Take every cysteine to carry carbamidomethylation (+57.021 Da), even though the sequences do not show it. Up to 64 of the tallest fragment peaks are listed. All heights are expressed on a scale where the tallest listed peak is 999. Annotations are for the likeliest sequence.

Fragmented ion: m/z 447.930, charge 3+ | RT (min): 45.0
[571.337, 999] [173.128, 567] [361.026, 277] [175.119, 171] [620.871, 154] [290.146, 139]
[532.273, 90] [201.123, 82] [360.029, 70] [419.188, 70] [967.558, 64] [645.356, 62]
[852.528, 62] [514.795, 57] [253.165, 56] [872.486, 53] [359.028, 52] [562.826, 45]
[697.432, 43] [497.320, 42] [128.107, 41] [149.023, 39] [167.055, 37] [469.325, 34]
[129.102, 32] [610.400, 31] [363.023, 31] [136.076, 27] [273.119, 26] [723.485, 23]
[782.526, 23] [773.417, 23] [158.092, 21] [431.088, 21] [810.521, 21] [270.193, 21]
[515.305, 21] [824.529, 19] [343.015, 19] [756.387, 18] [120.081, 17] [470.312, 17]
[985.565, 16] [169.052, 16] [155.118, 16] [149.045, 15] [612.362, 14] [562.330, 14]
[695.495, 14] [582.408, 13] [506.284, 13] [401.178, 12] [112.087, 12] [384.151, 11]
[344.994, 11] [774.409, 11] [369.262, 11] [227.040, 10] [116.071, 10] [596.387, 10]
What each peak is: R-NH3 immonium at 112.087, y1-NH3 at 158.092, a2 at 173.128, y1 at 175.119, b2 at 201.123, LR internal at 270.193, y2-NH3 at 273.119, y2 at 290.146, VLR internal at 369.262, y3-H2O at 401.178, y3 at 419.188, b4 at 470.312, LRVQ internal at 497.320, y8-NH3²⁺ at 506.284, y8²⁺ at 514.795, y4 at 532.273, y9-H2O²⁺ at 562.330, y9-NH3²⁺ at 562.826, y9²⁺ at 571.337, y10-NH3²⁺ at 612.362, y10²⁺ at 620.871, y5 at 645.356, b6 at 697.432, y6-NH3 at 756.387, y6 at 773.417, a7 at 782.526, b7 at 810.521, y7 at 872.486
Peptide call: TVLRVQLLEDR
Estimated confidence: 0.90
Also possible: none found
Modifications: none; Elemental formula: C58H104N18O18; Calculated monoisotopic mass: 1340.7776 Da; Explained intensity: 71%; Protein match: Gamma-glutamylaminecyclotransferase (GGACT, Q9BVM4); Position in protein: 91-101; Observed mass: 1340.768 Da; Order not shown by the fragments: none

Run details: The biological material was derived from Homo sapiens. Protein cleavage by trypsin. Fragmentation = HCD.